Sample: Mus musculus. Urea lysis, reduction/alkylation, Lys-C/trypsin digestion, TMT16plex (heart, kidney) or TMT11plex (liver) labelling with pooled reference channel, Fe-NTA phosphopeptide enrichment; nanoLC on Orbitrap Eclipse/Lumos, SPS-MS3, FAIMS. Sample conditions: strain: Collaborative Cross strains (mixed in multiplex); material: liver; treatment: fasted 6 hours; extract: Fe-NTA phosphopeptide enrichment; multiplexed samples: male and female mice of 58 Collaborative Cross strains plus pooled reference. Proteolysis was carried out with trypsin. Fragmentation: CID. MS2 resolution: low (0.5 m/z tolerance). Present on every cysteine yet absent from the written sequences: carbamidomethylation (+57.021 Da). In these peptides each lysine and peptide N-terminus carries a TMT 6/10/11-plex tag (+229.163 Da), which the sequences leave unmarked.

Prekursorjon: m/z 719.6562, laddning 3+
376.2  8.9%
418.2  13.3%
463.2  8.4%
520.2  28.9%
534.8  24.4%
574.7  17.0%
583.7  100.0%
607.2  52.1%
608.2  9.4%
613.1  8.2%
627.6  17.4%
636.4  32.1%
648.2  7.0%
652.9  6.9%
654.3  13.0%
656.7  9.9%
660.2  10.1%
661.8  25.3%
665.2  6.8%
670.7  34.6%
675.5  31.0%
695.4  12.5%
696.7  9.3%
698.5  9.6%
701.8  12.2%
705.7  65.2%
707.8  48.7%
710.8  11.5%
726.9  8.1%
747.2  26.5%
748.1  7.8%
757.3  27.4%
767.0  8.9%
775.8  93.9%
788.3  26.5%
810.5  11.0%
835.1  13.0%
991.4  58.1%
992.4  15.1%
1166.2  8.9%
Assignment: GSQGTSPFPM[+15.9949]SPPS[+79.9663]PDSR
Match probability: 50%
Also possible: GSQGTSPFPM[+15.9949]SPPSPDS[+79.9663]R, 35%
Precursor neutral mass: 2155.947 Da
Peak labels (top candidate): y7(2+) 418.2; y10-H3PO4(2+) or y9(2+) 534.8; y10-H2O(2+) 574.7; y10(2+) 583.7; y11-H2O(2+) 648.2; b11-H2O(2+) 652.9; y12-H3PO4(2+) 656.7; b5 660.2; b11(2+) 661.8; y12-H2O(2+) 696.7; y12(2+) 705.7; b12(2+) 710.8; b6 747.2; b6 M+1 748.1; y7 835.1; b8 991.4; b8 M+1 992.4; y10 1166.2